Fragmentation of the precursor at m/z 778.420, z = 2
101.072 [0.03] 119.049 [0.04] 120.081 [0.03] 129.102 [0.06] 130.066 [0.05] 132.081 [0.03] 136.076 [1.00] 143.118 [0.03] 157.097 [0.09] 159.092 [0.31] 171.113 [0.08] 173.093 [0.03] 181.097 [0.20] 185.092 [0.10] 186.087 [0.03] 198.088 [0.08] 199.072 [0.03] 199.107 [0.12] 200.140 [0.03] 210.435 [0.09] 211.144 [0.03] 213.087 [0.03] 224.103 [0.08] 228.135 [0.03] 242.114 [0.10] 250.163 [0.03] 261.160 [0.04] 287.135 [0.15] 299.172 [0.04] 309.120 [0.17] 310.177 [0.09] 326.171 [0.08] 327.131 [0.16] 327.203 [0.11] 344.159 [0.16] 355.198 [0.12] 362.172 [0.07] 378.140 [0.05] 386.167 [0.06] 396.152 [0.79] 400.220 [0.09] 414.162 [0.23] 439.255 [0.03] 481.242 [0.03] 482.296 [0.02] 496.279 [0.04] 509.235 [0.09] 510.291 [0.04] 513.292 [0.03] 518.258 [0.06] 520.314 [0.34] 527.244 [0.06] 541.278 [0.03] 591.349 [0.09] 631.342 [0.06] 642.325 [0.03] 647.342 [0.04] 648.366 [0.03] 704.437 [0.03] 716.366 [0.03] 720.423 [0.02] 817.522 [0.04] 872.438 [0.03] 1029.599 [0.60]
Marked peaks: 101.072 = Q immonium, 129.102 = y1-H2O, 136.076 = Y immonium, 185.092 = PD-CO internal, 199.072 = b2, 211.144 = LP internal, 213.087 = PD internal, 309.120 = b3-H2O, 310.177 = y2, 326.171 = LPD internal, 327.131 = b3, 386.167 = a4, 396.152 = b4-H2O, 414.162 = b4, 439.255 = LPDL internal, 509.235 = b5-H2O, 510.291 = PDLLA internal, 520.314 = y4, 527.244 = b5, 591.349 = y5, 704.437 = y6, 817.522 = y7, 1029.599 = y9
Peptide: (pyro)-QSQSLPDLLAPIYK
Certainty: high
Formula: C72H114N16O22
Calculated mass: 1554.8294 Da
Intensity explained: 60%
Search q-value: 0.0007
Organism: Bacillus subtilis
Order taken from the database: Q1-S2, P6-D7, P11-I12, Y13-K14

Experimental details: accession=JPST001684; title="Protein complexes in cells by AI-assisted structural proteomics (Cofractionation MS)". The sample under study is from Bacillus subtilis subsp. subtilis str. 168. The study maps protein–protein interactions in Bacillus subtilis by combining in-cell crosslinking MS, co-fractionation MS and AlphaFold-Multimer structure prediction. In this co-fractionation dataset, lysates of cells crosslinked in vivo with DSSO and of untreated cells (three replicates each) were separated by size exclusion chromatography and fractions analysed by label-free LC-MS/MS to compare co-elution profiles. The sample: strain: 168. Peptides were generated by digestion with trypsin. Recorded on Q Exactive.